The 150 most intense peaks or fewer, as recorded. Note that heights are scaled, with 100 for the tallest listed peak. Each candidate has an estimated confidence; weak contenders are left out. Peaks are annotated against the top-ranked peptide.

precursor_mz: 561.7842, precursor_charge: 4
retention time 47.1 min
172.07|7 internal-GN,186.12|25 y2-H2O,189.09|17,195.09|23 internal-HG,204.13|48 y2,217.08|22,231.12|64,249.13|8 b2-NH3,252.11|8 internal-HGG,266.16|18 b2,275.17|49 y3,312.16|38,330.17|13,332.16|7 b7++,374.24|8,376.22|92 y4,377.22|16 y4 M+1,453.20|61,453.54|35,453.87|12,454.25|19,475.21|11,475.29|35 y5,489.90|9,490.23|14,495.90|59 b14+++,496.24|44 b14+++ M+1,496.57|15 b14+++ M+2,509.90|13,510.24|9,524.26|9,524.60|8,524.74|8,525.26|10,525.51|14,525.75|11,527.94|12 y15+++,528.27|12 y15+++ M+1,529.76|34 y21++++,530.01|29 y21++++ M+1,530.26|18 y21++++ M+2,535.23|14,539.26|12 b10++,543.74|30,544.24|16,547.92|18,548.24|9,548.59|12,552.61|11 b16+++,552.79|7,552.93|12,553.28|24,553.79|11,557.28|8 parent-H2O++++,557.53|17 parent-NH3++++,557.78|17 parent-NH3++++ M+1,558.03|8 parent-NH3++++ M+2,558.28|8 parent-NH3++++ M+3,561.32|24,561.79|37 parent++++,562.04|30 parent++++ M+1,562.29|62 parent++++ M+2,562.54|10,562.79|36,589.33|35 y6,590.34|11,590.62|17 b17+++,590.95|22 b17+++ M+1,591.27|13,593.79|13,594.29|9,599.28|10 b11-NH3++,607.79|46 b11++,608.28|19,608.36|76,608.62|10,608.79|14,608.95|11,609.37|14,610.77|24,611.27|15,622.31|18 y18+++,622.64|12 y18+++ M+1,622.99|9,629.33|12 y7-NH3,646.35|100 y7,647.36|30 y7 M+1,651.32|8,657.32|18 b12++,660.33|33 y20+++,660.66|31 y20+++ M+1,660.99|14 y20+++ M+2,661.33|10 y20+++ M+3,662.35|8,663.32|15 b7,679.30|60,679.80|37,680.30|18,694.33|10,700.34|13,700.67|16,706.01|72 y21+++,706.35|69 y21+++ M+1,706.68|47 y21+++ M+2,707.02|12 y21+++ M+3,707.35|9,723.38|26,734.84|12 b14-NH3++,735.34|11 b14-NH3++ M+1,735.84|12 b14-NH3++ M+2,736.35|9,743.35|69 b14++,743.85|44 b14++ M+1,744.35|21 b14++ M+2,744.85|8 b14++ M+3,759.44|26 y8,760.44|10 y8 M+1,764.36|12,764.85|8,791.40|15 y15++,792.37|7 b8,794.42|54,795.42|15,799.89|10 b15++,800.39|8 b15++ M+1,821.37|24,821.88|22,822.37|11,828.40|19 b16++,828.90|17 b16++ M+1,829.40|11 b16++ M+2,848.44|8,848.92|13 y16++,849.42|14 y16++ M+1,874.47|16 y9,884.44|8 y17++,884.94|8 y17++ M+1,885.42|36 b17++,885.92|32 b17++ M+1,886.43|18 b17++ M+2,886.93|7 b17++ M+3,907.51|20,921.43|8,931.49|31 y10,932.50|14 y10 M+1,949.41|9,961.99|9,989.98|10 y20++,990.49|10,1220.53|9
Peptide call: KHGGPADEERHVGDLGNVTAGK
Match probability: 99%
Modifications: none
Chemical formula: C93H150N32O33
Mass error: +1.5 ppm
Matched intensity: 59%
Cleavages seen: 18 of 21
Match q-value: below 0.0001
From protein: Superoxide dismutase [Cu-Zn] (Sod1, P08228)
Observed mass: 2243.108 Da
Order not fixed by the main ion series: E9-R10, G21-K22
Looks chimeric with: DTIADPHNLK (2+, m/z 562.29): b2 at 217.08; b3 at 330.17; y3 at 374.24; y6 at 723.38; y7 at 794.42

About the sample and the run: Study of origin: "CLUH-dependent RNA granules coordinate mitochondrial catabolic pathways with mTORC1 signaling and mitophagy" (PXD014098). The sample under study is from Mus musculus. Proteins extracted in 4% SDS, acetone precipitated, reduced/alkylated, LysC/trypsin digested, SDB-RPS StageTip desalted; Easy nLC 1000 with 50 cm C18 column, 240 min gradient, Q Exactive Plus DDA top10 HCD; MaxQuant LFQ. Conditions of this sample: material: primary hepatocytes; genotype: liver-specific Cluh knockout. Digestion was done with trypsin. Method used for fragmentation: HCD.